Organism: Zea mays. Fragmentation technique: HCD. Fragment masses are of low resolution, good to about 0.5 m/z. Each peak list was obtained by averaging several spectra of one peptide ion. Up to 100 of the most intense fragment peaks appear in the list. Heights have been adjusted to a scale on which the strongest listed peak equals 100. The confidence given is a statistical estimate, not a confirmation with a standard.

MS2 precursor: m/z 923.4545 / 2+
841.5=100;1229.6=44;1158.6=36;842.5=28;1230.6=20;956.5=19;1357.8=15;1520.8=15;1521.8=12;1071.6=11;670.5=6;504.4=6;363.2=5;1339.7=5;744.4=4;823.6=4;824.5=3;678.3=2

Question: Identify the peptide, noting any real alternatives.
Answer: ILVYQASDDPVYSGYR 99%

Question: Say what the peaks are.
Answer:
* 670.5 = b6-18
* 744.4 = y6
* 823.6 = y7-18
* 841.5 = y7
* 842.5 = y7 13C
* 956.5 = y8
* 1071.6 = y9
* 1158.6 = y10
* 1229.6 = y11
* 1230.6 = y11 13C
* 1339.7 = y12-18
* 1357.8 = y12
* 1520.8 = y13
* 1521.8 = y13 13C

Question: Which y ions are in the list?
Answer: y6, y7, y8, y9, y10, y11, y12 and y13.